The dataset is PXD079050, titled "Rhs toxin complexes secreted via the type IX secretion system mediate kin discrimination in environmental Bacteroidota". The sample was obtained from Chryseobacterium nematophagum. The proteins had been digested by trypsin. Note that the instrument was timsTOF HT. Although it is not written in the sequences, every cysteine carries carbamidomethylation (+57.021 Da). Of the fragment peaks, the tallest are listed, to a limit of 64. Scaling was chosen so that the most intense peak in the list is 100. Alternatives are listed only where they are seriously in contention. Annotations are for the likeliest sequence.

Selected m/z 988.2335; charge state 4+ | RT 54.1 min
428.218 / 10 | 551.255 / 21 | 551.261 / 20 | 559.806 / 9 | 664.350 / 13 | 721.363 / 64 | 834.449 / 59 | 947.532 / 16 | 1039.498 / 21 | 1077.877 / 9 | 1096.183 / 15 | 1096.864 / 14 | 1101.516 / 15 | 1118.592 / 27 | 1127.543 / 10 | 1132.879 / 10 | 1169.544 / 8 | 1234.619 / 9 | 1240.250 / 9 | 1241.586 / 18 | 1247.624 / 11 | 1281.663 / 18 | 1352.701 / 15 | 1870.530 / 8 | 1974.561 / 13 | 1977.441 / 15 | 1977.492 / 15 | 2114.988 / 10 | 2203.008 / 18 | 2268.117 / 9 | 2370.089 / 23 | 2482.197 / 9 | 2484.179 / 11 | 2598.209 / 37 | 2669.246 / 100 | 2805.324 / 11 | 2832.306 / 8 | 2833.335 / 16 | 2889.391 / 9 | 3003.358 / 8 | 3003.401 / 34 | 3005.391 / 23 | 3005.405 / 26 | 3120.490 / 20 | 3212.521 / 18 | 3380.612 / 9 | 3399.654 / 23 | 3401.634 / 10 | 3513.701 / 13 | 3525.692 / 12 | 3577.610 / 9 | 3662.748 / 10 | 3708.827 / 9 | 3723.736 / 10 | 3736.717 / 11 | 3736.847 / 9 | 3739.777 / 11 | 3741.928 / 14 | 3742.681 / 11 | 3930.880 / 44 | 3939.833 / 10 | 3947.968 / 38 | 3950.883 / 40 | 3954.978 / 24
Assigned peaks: 551.255 y4, 664.350 y5, 721.363 y6, 834.449 y7, 947.532 y8, 1118.592 y10, 559.806 y10(2+), 1281.663 y11, 1352.701 y12, 2833.335 y28, 2114.988 b22, 1101.516 b23(2+), 2370.089 b25, 2598.209 b27, 2669.246 b28, 2832.306 b29, 3003.358 b31, 1039.498 b32(3+), 1096.183 b34(3+), 3399.654 b35, 3513.701 b36, 3120.490 y31-H2O, 3212.521 b33-NH3
Suggested sequence: DKTGDVPVGFTATNHTTGGNSGSPALDAYGNLIGLNFDR
Certainty: probable, 90%
Other contenders: nothing close
Modified residues: none; Calculated mass: 3948.8878 Da; Precursor error: +4.3 ppm; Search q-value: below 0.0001; Order not fixed by the main ion series: D1-T11, A12-G22, P24-A25, L26-D27, G30-N31, F37-R39